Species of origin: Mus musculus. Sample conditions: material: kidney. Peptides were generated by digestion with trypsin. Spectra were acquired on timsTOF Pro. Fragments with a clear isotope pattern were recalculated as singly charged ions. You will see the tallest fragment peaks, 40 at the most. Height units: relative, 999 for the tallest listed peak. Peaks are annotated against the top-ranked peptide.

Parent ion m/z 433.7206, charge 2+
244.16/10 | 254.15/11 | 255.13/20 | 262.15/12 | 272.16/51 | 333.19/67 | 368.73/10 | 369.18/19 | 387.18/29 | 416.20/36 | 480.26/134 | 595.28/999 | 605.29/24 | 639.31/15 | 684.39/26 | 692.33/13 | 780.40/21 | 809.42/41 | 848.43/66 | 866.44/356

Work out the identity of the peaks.
* 262.15 = y2 +SR
* 333.19 = y3 +A
* 480.26 = y4 +F
* 595.28 = y5 +D
* 809.42 = y6 +K[hydroxyisobutyryl]
* 272.16 = b2 +GK[hydroxyisobutyryl]
* 387.18 = b3 +D
* 605.29 = b5 +FA
* 692.33 = b6 +S
* 254.15 = b2-18
* 255.13 = b2-17
* 369.18 = b3-18
* 244.16 = a2
* 866.44 = prec

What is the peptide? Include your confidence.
{"GK[hydroxyisobutyryl]DFASR": "90%"}

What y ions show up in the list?
y2, y3, y4, y5 and y6.

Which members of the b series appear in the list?
b2, b3, b5 and b6.

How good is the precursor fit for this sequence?
Taking 433.7220 as the calculated m/z, the error equals -3.2 ppm.